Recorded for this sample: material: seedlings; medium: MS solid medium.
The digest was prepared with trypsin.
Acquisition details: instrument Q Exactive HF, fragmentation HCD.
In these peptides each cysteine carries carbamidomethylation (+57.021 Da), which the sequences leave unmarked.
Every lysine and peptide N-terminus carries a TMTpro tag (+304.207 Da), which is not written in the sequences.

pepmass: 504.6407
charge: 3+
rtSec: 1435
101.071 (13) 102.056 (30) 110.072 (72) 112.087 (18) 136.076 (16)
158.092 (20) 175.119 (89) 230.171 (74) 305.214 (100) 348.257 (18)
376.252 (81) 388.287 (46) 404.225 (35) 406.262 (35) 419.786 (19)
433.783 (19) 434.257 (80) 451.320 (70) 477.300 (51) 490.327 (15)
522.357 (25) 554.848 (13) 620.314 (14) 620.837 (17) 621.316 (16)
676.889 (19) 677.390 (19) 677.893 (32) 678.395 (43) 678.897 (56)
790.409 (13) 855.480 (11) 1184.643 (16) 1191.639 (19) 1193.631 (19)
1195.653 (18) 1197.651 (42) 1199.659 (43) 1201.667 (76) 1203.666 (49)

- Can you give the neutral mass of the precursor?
  Result 1510.900 Da; calc: (m/z − 1.00728) × 3.

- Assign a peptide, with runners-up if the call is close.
  EKLETQR, confident, 98%

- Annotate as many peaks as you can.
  {"y(1)": 175.119, "y(3)": 404.225, "b(1)": 434.257, "b(2)++": 433.783, "b(3)++": 490.327, "b(4)++": 554.848, "y(1)-NH3": 158.092, "a(1)": 406.262, "imm Q": 101.071, "imm E": 102.056, "imm R-NH3": 112.087, "whole tag": 305.214}